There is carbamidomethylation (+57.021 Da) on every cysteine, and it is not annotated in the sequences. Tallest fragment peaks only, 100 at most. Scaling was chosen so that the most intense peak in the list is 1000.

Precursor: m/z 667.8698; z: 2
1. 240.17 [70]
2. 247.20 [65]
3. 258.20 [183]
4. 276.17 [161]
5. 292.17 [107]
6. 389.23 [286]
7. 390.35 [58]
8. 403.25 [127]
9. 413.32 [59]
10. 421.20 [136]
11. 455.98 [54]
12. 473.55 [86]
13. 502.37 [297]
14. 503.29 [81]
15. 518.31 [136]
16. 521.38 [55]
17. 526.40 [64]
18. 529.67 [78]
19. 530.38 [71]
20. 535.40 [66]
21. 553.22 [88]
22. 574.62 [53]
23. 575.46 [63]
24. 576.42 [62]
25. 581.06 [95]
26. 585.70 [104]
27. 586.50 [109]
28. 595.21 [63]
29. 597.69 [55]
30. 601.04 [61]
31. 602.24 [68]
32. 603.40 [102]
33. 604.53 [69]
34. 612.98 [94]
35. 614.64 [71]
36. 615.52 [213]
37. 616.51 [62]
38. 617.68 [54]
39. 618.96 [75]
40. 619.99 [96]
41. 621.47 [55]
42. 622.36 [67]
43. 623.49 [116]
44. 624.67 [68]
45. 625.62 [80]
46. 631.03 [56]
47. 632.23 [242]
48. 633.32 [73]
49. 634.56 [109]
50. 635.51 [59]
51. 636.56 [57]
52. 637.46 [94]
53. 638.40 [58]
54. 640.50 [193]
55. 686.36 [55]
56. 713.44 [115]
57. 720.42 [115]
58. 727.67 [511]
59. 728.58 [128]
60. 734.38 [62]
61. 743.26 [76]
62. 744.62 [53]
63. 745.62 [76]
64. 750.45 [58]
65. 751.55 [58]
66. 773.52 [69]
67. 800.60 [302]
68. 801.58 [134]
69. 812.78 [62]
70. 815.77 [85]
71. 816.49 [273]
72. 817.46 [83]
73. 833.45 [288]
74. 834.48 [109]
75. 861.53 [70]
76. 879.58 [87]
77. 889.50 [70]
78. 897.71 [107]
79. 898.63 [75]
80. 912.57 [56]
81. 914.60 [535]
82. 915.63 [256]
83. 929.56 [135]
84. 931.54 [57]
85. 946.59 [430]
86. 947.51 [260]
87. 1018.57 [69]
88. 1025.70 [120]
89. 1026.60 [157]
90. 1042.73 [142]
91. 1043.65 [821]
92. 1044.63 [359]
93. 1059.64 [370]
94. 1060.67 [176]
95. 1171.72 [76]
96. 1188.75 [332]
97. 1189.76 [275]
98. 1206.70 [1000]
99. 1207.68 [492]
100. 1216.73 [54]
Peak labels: 276.17 -> y2+; 389.23 -> y3+; 502.37 -> y4+; 615.52 -> y5+; 800.60 -> y7+; 914.60 -> y8+; 1043.65 -> y9+; 1206.70 -> y10+; 292.17 -> b2+; 421.20 -> b3+; 535.40 -> b4+; 720.42 -> b6+; 833.45 -> b7+; 946.59 -> b8+; 1059.64 -> b9+; 1188.75 -> b10+; 258.20 -> y2-H2O+; 1026.60 -> y9-NH3+; 403.25 -> b3-H2O+; 518.31 -> b4-NH3+; 816.49 -> b7-NH3+; 929.56 -> b8-NH3+; 1171.72 -> b10-NH3+; 390.35 -> y3+ M+1; 503.29 -> y4+ M+1; 616.51 -> y5+ M+1; 801.58 -> y7+ M+1; 817.46 -> b7-NH3+ M+1; 834.48 -> b7+ M+1; 915.63 -> y8+ M+1; 947.51 -> b8+ M+1; 1044.63 -> y9+ M+1; 1060.67 -> b9+ M+1; 1189.76 -> b10+ M+1; 1207.68 -> y10+ M+1
Sequence: KYENGQLLLEK
Posterior probability: 99%
Chemical formula: C60H99N15O19; Share of listed intensity explained: 61%; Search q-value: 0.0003

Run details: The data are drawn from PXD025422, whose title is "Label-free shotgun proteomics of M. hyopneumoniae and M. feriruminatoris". Species listed for the study: Mesomycoplasma hyopneumoniae 232 and Mycoplasma feriruminatoris. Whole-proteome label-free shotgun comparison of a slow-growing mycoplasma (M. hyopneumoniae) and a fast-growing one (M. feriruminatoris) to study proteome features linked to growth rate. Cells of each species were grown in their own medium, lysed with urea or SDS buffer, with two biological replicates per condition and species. The enzyme used for digestion was trypsin. Fragmentation: CID; instrument: LTQ Orbitrap Velos. Expect fragment mass errors of up to 0.5 m/z.